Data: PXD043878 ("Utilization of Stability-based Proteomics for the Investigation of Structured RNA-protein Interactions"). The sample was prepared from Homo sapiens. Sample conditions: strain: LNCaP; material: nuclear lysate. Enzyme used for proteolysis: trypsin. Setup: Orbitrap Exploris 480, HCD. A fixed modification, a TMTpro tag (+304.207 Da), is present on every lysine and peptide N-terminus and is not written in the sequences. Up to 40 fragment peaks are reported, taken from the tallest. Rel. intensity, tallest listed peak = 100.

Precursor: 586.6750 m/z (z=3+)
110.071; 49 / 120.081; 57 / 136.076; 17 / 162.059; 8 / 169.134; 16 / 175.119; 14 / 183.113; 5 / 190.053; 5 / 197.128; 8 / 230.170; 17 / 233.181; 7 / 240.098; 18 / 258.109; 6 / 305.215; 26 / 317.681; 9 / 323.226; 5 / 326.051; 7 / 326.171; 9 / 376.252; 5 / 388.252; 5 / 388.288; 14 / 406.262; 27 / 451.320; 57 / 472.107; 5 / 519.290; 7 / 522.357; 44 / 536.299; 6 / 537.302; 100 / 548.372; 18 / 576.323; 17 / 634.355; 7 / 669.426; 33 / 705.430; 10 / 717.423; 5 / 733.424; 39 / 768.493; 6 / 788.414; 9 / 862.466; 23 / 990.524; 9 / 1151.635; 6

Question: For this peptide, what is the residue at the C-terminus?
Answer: That is lysine (K).

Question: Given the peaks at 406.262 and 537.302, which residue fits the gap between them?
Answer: The spacing of 131.040 matches methionine (M), whose residue mass is 131.040.

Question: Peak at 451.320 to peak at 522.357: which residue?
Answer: The gap equals 71.037 and corresponds to alanine (A), which has a residue mass of 71.037.

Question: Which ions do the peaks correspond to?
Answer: 120.081 -> imm. F, 169.134 -> internal-PV-CO, 197.128 -> internal-PV, 240.098 -> internal-EQ-H2O, 258.109 -> internal-EQ, 305.215 -> intact tag, 326.171 -> internal-PVE, 406.262 -> b1, 451.320 -> y1, 519.290 -> b2-H2O, 522.357 -> y2, 537.302 -> b2, 634.355 -> b3, 669.426 -> y3, 705.430 -> a4, 733.424 -> b4, 768.493 -> y4, 862.466 -> b5, 990.524 -> b6

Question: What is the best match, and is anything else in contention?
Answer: TMPVEQVFAK (99%)